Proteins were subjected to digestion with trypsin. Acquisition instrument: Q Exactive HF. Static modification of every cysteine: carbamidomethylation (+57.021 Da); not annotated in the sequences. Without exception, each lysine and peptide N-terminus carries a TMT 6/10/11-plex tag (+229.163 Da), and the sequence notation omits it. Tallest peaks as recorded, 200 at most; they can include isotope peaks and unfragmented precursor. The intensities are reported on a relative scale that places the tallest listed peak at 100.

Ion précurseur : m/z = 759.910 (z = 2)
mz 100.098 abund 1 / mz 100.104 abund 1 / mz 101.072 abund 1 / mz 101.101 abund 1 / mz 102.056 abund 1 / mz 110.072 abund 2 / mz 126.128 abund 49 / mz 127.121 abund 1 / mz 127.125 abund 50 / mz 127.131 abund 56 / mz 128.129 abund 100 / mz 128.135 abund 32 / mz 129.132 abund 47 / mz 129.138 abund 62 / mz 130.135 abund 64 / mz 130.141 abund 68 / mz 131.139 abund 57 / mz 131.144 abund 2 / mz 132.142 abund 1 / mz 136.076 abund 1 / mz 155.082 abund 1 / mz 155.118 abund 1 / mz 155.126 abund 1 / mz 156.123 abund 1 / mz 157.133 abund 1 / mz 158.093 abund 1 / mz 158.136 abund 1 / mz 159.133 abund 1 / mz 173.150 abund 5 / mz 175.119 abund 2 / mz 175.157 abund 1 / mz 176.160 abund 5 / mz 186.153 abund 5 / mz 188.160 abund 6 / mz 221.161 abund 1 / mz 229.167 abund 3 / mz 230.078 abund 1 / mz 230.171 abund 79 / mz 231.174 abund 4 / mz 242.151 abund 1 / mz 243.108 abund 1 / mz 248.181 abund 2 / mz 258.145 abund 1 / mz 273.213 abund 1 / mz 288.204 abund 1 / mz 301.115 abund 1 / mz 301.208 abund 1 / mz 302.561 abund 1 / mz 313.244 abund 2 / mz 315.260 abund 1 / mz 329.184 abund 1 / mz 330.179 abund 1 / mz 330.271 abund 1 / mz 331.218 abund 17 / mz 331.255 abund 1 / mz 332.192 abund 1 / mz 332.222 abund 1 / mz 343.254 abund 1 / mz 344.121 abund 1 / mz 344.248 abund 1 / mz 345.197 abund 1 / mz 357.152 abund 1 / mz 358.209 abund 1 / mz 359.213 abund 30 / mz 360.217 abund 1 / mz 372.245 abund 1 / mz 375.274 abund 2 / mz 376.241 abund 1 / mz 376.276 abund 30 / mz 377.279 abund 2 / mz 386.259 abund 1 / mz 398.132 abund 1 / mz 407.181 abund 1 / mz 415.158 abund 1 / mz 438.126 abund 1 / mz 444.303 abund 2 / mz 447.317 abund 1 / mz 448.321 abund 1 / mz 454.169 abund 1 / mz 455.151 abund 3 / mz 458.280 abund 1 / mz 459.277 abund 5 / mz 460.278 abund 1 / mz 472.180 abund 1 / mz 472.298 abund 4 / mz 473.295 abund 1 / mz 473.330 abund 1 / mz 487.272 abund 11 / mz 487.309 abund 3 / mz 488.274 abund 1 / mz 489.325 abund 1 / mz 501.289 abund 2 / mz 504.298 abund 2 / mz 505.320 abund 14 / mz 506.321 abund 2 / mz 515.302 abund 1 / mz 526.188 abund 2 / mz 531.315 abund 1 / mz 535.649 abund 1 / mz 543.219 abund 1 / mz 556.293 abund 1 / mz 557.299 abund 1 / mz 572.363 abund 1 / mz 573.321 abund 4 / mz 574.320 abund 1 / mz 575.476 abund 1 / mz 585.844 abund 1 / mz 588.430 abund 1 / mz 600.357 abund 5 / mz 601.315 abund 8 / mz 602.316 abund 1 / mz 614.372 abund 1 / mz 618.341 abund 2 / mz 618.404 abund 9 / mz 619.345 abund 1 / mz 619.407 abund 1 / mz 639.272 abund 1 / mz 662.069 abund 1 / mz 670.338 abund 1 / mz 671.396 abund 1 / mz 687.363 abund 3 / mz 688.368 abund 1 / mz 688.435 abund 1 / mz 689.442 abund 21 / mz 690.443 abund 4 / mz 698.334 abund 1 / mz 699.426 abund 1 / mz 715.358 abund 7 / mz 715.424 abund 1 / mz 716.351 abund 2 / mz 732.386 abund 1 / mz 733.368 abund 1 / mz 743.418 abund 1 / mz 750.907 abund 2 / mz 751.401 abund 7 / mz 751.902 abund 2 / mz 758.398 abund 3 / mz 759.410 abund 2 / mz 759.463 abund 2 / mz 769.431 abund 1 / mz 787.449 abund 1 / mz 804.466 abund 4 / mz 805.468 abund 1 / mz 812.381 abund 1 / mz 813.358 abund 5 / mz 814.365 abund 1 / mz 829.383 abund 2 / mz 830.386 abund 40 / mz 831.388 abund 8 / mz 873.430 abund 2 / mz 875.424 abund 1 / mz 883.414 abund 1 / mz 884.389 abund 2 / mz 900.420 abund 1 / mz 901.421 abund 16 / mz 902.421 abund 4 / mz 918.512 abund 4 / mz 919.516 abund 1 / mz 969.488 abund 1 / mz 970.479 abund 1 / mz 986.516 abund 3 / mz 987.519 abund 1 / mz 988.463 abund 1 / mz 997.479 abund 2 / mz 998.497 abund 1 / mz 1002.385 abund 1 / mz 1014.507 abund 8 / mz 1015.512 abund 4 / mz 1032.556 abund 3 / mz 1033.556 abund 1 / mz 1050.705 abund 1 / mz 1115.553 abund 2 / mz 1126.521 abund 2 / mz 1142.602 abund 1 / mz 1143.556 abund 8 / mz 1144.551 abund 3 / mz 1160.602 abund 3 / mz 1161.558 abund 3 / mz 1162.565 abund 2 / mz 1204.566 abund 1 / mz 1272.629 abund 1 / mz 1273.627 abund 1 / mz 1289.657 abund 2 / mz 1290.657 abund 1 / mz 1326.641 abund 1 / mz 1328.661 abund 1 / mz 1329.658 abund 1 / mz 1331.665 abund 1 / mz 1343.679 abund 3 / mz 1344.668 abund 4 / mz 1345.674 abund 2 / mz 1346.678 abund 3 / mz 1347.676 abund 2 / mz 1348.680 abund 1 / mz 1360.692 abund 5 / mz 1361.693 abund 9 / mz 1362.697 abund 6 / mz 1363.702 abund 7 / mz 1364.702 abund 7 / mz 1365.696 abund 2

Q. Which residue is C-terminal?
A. Lysine [K].

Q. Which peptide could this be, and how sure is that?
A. EQNNDALEK
Assignment confidence: 90%
Could also be: n/a

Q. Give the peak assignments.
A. immonium Q 101.072, immonium E 102.056, reporter 126.128, reporter 127.121, reporter 127.125, reporter 127.131, reporter 128.129, reporter 128.135, reporter 129.132, reporter 129.138, reporter 130.135, reporter 130.141, reporter 131.139, reporter 131.144, reporter isotope 132.142, internal ND 230.078, intact tag 230.171, intact tag isotope 231.174, internal QN 243.108, internal NDA 301.115, a1 331.218, a1 isotope 332.222, internal NND 344.121, internal QNN 357.152, b1 359.213, b1 isotope 360.217, y1 376.276, y1 isotope 377.279, internal NNDA 415.158, a2 459.277, a2 isotope 460.278, internal QNND 472.180, b2 487.272, y2-H2O 487.309, b2 isotope 488.274, y2 505.320, y2 isotope 506.321, a3 573.321, a3 isotope 574.320, b3 601.315, b3 isotope 602.316, y3 618.404, y3 isotope 619.407, a4 687.363, a4 isotope 688.368, y4 689.442, y4 isotope 690.443, b4-NH3 698.334, b4 715.358, parent-H2O++ 750.907, parent-NH3++ 751.401, parent-NH3++ isotope 751.902, y5-NH3 787.449, y5 804.466, y5 isotope 805.468, b5-H2O 812.381, b5-NH3 813.358, b5-NH3 isotope 814.365, b5 830.386, b5 isotope 831.388, a6 873.430, b6-H2O 883.414, b6-NH3 884.389, b6 901.421, b6 isotope 902.421, y6 918.512, y6 isotope 919.516, a7 986.516, a7 isotope 987.519, b7-NH3 997.479, b7 1014.507, b7 isotope 1015.512, y7 1032.556, y7 isotope 1033.556, a8 1115.553, b8-NH3 1126.521, y8-H2O 1142.602, b8 1143.556, b8 isotope 1144.551

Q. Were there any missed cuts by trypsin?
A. None were missed.

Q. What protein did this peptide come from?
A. Xin actin-binding repeat-containing protein 2 (Xirp2, Q4U4S6), residues 1804 to 1812.

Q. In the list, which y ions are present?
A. y1, y2, y3, y4, y5, y6 and y7.